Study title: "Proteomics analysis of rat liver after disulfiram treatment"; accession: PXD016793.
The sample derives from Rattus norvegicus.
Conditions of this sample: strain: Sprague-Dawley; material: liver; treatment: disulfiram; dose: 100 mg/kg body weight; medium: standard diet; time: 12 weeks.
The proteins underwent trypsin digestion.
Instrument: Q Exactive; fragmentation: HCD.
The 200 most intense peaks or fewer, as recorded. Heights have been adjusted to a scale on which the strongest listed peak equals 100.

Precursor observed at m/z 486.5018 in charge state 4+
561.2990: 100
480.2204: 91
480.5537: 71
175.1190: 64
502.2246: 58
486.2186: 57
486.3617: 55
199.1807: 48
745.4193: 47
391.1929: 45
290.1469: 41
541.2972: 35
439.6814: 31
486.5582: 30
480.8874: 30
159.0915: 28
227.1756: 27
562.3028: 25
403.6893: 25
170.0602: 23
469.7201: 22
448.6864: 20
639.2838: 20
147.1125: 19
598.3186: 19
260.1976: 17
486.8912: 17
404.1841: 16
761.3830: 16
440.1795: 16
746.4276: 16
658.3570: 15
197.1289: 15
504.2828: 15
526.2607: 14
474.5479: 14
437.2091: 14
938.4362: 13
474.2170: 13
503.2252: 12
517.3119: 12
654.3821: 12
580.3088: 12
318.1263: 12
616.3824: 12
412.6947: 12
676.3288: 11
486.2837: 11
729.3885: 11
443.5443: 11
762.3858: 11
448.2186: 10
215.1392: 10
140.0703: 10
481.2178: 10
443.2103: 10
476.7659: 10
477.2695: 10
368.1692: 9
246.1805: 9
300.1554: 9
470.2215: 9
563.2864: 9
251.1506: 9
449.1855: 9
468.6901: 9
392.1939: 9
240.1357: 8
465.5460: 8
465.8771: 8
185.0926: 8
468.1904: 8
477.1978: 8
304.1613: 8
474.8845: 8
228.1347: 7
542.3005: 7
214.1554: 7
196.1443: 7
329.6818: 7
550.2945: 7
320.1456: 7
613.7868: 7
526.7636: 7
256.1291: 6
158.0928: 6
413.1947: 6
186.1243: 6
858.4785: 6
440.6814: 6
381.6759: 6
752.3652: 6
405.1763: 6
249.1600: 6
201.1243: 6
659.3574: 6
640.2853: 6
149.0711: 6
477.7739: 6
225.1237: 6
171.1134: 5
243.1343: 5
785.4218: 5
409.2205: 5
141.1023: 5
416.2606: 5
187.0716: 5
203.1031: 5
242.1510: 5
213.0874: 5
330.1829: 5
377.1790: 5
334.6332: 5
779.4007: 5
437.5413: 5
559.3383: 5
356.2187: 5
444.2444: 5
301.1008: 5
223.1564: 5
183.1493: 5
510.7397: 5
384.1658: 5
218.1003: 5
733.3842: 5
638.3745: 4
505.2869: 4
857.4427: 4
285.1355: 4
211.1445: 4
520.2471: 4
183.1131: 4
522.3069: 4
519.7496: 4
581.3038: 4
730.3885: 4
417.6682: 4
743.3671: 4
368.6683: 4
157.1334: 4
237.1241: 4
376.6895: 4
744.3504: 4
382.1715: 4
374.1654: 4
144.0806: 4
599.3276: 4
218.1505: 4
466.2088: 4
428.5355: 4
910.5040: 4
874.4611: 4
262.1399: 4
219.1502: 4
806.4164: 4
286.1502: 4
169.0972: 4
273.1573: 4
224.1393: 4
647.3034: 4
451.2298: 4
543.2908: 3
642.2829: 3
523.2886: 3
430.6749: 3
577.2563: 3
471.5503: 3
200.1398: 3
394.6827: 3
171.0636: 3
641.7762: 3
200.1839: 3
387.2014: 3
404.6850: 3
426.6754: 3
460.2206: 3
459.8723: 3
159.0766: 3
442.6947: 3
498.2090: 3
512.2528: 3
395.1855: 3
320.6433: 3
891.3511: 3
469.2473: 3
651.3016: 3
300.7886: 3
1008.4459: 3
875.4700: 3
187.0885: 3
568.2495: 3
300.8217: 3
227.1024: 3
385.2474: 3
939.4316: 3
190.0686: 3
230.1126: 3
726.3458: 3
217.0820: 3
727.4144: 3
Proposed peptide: ELSK[+57.0215]TYIIGELHPDDR
Probability correct: 0.35
Alternative assignments: [+57.0215]-ELSKTYIIGELHPDDR [0.35]
Same sequence; the site is what is uncertain.
Measured neutral mass: 1941.978 Da
Interpreted peaks for the first candidate: 158.09 y1-17 | 175.12 y1 | 215.14 a2 | 225.12 b2-18 | 243.13 b2 | 290.15 y2 | 300.16 b5-17^2 | 320.15 y5^2 | 368.17 y6-17^2 | 368.67 y6-17^2+i | 376.69 y6^2 | 405.18 y3 | 469.72 y8^2 | 470.22 y8^2+i | 502.22 y4 | 503.23 y4+i | 523.29 b9-17^2 | 526.26 y9^2 | 526.76 y9^2+i | 598.32 b5-18 | 599.33 b5-18+i | 639.28 y5 | 640.29 y5+i | 752.37 y6 | 761.38 b6-18 | 762.39 b6-18+i | 779.40 b6 | 874.46 b7-18 | 875.47 b7-18+i | 938.44 y8 | 939.43 y8+i